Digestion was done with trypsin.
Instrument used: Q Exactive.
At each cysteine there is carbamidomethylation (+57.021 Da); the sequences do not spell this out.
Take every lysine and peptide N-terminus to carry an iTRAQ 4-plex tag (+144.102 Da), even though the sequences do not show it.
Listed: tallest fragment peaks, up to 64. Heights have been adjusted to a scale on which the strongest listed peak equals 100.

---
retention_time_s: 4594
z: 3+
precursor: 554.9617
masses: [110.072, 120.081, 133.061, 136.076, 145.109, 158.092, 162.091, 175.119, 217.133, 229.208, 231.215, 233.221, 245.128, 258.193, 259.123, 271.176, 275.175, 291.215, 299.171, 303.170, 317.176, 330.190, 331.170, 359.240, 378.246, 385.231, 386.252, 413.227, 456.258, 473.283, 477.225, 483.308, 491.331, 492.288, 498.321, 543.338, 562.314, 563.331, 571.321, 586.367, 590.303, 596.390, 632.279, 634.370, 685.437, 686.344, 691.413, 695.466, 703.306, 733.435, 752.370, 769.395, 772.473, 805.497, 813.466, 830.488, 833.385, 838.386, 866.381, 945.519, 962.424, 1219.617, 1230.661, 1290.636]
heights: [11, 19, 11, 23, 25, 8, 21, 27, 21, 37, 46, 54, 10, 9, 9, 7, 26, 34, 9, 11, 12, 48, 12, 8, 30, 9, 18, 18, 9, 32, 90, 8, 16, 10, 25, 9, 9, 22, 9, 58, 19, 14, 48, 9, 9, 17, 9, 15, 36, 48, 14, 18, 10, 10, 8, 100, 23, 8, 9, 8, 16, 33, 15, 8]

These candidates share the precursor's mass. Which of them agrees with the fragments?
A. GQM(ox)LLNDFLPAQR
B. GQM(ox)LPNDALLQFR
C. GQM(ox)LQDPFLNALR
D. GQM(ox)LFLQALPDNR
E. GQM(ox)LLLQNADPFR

C, sequence GQM(ox)LQDPFLNALR. Matching b and y ions: 4 for A, 5 for B, 10 for C, 4 for D and 4 for E.

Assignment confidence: 0.99
Annotation: y7 at 830.488, b3 at 477.225, y5 at 586.367, y6 at 733.435, b2 at 330.190, y4 at 473.283, y1 at 175.119, tag ion at 145.109, imm F at 120.081, b4 at 590.303, b3-CH4SO at 413.227, b6-CH4SO at 769.395, y4-NH3 at 456.258, a4 at 562.314, internal LNA at 299.171, y7-NH3 at 813.466, y1-NH3 at 158.092, y8 at 945.519, y3 at 359.240, y2-NH3 at 271.176